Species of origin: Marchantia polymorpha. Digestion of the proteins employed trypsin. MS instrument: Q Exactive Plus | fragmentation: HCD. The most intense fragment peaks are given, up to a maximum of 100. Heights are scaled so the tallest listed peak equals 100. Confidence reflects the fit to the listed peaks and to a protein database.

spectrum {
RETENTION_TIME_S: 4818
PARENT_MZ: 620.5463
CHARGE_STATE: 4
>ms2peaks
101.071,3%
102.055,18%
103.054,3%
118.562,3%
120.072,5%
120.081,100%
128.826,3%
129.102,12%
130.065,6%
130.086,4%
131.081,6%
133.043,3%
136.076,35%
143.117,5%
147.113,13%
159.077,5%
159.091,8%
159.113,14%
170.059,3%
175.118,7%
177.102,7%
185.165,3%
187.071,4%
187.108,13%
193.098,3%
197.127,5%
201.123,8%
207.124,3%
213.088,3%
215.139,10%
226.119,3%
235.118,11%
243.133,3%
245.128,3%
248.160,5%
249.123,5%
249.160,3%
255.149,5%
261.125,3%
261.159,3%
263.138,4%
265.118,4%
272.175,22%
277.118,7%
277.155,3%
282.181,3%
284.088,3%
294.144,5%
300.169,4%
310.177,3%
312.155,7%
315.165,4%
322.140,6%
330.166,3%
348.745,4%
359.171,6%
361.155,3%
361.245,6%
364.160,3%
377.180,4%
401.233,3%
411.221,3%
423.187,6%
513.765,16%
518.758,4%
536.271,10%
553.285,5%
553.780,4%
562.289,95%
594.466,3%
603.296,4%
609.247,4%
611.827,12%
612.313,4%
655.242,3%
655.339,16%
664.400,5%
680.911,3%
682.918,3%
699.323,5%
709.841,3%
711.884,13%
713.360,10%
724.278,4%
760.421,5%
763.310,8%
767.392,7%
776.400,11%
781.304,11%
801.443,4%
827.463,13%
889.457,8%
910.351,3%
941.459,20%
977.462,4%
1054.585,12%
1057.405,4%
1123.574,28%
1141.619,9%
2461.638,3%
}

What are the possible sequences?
{"TGYTGEDGFEISVPHENAVDLTK": "99%"}

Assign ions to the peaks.
imm E (102.055), imm F (120.081), y(1)-H2O (129.102), y(1)-NH3 (130.086), a(2) (131.081), imm Y (136.076), y(1) (147.113), b(2) (159.077), SV-CO internal (159.113), GE internal (187.071), SV internal (187.108), VP internal (197.127), IS internal (201.123), PH-CO internal (207.124), LT internal (215.139), PH internal (235.118), EI internal (243.133), y(2) (248.160), FE-CO internal (249.123), YT internal (265.118), FE internal (277.118), a(3) (294.144), EIS-H2O internal (312.155), b(3) (322.140), EIS internal (330.166), y(3) (361.245), PHE internal (364.160), b(4) (423.187), y(9)++ (513.765), y(10)-H2O++ (553.285), y(10)-NH3++ (553.780), y(10)++ (562.289), b(6) (609.247), y(11)++ (611.827), y(12)++ (655.339), y(13)++ (711.884), b(7) (724.278), y(7) (760.421), y(14)-H2O++ (767.392), y(14)++ (776.400), b(8) (781.304), y(8) (889.457), b(9)-H2O (910.351), b(10) (1057.405), y(10) (1123.574)